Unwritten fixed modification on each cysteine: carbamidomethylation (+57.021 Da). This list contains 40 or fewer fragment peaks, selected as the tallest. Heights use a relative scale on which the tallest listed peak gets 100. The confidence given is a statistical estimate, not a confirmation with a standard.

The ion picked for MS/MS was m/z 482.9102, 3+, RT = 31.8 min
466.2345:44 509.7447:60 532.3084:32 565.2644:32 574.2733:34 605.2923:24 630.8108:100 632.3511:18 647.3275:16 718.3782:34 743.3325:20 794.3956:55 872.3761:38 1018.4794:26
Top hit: SVLESHFEELEK
ID confidence: confident, 99%
Theoretical neutral mass: 1445.7038 Da; Share of listed intensity explained: 69%; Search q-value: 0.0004; Precursor neutral mass: 1445.709 Da; Stretches of unproven order: S1-V2, E8-K12
Peak assignments:
466.2345 44 y7(2+)
509.7447 60 y8(2+)
532.3084 32 n/a
565.2644 32 y9-18(2+)
574.2733 34 y9(2+)
605.2923 24 n/a
630.8108 100 y10(2+)
632.3511 18 n/a
647.3275 16 y5
718.3782 34 n/a
743.3325 20 n/a
794.3956 55 y6
872.3761 38 n/a
1018.4794 26 y8

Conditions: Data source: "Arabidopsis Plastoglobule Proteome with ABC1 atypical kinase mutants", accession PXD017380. Species of origin: Arabidopsis thaliana. Conditions of this sample: strain: Col-0; time: 2.5 weeks growth; medium: soil, 16 hour photoperiod. The proteins underwent trypsin digestion. Instrument = Q Exactive.